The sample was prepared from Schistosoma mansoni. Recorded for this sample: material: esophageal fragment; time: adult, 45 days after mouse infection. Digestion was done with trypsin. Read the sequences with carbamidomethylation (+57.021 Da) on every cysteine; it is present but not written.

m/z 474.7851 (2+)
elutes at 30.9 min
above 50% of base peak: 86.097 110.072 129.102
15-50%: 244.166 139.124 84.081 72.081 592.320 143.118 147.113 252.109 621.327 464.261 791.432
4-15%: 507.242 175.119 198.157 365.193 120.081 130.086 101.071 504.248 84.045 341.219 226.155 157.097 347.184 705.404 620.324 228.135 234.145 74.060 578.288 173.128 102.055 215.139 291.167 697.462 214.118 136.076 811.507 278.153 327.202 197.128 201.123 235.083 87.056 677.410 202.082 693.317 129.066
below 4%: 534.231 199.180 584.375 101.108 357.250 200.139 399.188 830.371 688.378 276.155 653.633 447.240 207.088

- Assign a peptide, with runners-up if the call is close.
    HNIVQLPK (prob. 99%)

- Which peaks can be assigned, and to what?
  immonium V 72.081
immonium Q-NH3 84.045
immonium K-NH3 84.081
immonium L/I 86.097
immonium N 87.056
immonium Q 101.071
immonium K 101.108
immonium H 110.072
y1-H2O 129.102
y1-NH3 130.086
y1 147.113
int. NI-CO 200.139
y2-H2O 226.155
int. NI 228.135
b2-NH3 235.083
y2 244.166
b2 252.109
int. IVQ 341.219
b3-H2O 347.184
y3 357.250
b3 365.193
b4-NH3 447.240
b4 464.261
y5 584.375
b5 592.320
a6 677.410
b6-NH3 688.378
y6 697.462
b6 705.404
y7 811.507
Probably co-isolated: GVGIISEGSK, charge 2, m/z 473.76; its peaks: b2 157.097, b3 214.118, y2 234.145, y3 291.167, b4 327.202, y5 507.242, y6 620.324